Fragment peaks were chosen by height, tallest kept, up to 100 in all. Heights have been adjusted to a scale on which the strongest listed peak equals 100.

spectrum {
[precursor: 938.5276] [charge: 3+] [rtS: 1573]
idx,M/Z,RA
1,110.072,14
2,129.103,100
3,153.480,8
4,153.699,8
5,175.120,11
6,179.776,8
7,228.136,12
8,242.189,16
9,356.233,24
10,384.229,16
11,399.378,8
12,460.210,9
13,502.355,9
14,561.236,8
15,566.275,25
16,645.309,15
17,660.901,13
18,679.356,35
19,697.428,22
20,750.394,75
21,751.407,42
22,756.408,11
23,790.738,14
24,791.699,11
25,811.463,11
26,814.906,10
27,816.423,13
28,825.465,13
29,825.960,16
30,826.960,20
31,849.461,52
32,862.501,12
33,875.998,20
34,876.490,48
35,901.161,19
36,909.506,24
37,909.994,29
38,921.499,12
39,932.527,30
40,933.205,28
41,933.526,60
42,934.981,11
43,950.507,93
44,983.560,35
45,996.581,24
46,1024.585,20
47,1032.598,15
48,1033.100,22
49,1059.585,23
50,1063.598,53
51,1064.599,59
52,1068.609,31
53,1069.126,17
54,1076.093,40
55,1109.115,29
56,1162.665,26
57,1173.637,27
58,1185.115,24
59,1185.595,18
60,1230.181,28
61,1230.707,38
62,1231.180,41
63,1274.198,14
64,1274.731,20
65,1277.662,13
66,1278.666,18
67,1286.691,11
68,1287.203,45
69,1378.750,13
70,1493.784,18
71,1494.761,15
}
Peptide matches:
1. IKNLEVNGKPVKDTDVLTVAINNYR [firm, 99%]
Molecular formula: C124H209N35O39 | Mass error: +5.8 ppm | Species: Acididesulfobacillus acetoxydans | Residues whose order the peaks leave open: I1-K2, L4-V6, G8-K9, P10-K12, N22-Y24
Peaks accounted for: 175.120 [y1], 242.189 [b2], 356.233 [b3], 566.275 [y4], 660.901 [b12^2], 679.356 [y5], 697.428 [b6], 750.394 [y6], 811.463 [b7], 849.461 [y7], 875.998 [b16^2], 909.506 [y16^2], 932.527 [b17^2], 950.507 [y8], 996.581 [b9], 1032.598 [b19^2], 1033.100 [b19^2 13C], 1059.585 [b20-NH3^2], 1063.598 [y9], 1064.599 [y9 13C], 1162.665 [y10], 1230.181 [b23-NH3^2], 1277.662 [y11], 1278.666 [y11 13C], 1286.691 [y23^2], 1378.750 [y12], 1493.784 [y13]

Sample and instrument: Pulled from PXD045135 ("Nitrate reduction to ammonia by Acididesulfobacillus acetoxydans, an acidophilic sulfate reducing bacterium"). Biological source: Acididesulfobacillus acetoxydans. Sample details: strain: DSM 29876; material: cells; medium: anoxic basal medium with glycerol and yeast extract; time: mid-exponential phase; treatment: sulfate as electron acceptor (20 mM sulfate). Proteins were cut into peptides with trypsin. Acquisition: HCD on Orbitrap Exploris 480.